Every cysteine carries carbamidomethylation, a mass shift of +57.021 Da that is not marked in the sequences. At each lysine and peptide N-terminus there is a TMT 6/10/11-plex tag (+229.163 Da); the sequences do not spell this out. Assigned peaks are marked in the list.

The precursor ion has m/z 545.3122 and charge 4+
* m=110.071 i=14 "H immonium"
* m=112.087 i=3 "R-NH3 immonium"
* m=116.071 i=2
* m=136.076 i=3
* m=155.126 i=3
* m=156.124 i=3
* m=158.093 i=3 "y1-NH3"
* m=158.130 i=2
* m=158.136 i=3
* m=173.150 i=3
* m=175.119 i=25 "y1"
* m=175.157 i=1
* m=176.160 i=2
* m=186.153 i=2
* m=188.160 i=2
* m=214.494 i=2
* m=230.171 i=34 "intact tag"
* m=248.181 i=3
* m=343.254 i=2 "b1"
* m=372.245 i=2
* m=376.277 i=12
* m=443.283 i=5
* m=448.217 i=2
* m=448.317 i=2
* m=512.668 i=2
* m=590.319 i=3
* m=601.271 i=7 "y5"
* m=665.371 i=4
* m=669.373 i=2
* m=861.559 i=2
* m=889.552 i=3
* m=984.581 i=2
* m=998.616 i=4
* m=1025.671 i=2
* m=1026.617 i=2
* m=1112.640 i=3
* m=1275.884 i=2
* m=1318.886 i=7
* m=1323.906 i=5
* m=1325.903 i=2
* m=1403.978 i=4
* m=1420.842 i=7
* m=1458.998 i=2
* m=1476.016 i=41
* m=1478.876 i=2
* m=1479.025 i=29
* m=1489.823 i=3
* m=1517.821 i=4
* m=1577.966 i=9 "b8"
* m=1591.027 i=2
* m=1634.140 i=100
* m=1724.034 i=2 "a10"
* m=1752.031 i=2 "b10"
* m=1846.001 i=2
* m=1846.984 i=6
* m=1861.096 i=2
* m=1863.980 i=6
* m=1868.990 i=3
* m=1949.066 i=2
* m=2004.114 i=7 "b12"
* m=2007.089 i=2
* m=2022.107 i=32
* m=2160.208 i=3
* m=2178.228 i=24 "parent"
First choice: LSNGKKFDSSHDR
How sure: very likely
PTMs: only the fixed ones
Calculated monoisotopic mass: 2177.2161 Da
Precursor mass error: +1.6 ppm
Share of listed intensity explained: 28%
Bond coverage: 4 of 12
Protein: Peptidyl-prolyl cis-trans isomerase FKBP5 (FKBP5, Q13451)
Residues: 61-73
Neutral mass: 2177.220 Da

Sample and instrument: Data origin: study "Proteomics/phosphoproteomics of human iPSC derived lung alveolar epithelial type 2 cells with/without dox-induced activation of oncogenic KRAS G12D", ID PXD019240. The biological material was derived from Homo sapiens. Experimental condition: strain: iPSC line with NKX2-1 GFP and SFTPC tdTomato reporters; material: iPSC-derived alveolar epithelial type 2 cells; genotype: doxycycline-inducible KRAS G12D in AAVS1; extract: whole proteome; tmt mix: doxycycline vs vehicle. The sample was digested using trypsin. The data come from Q Exactive HF-X. Multiply charged fragments may be listed at their singly charged m/z, since the data were charge-deconvoluted.